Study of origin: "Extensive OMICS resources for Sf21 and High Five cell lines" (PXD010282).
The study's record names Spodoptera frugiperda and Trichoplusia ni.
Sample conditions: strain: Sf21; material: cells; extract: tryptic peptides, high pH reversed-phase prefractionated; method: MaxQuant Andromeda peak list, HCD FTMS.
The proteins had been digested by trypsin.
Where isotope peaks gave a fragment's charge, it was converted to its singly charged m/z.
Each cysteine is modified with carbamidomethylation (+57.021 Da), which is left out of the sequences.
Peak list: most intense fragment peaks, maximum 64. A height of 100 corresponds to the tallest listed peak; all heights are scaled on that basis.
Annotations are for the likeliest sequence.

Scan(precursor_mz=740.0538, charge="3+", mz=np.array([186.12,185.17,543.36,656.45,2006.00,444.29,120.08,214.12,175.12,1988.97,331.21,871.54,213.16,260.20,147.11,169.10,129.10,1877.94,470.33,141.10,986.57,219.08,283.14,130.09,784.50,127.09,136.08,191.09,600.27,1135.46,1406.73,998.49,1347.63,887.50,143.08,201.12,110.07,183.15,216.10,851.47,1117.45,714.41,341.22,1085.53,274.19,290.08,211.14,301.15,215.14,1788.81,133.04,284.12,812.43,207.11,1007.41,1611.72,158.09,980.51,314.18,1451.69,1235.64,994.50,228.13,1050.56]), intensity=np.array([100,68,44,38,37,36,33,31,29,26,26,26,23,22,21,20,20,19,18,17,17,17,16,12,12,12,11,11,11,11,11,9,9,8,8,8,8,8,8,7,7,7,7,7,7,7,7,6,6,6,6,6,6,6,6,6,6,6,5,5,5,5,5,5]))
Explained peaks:
- 175.12: y1
- 274.19: y2
- 331.21: y3
- 444.29: y4
- 543.36: y5
- 656.45: y6
- 784.50: y7
- 871.54: y8
- 986.57: y9
- 1406.73: y13
- 1877.94: y17
- 2006.00: y18
- 213.16: b2
- 341.22: b3
- 812.43: b7
- 998.49: b9
- 1085.53: b10
- 1347.63: b12
- 158.09: y1-NH3
- 314.18: y3-NH3
- 1988.97: y18-NH3
- 994.50: y18-H2O 2+
- 185.17: a2
- 216.10: int(SQ)
- 228.13: int(VQ)
- 120.08: immonium F
Match: LVQAERN[+0.9840]GESFDSQLVIGVR
Posterior probability: 0.95
Other contenders: none close
PTMs: deamidation on N7; Elemental formula: C95H156N28O33; Theoretical neutral mass: 2217.1390 Da; Intensity explained: 51%; Backbone bonds with an ion: 14 of 19; Neutral mass: 2217.140 Da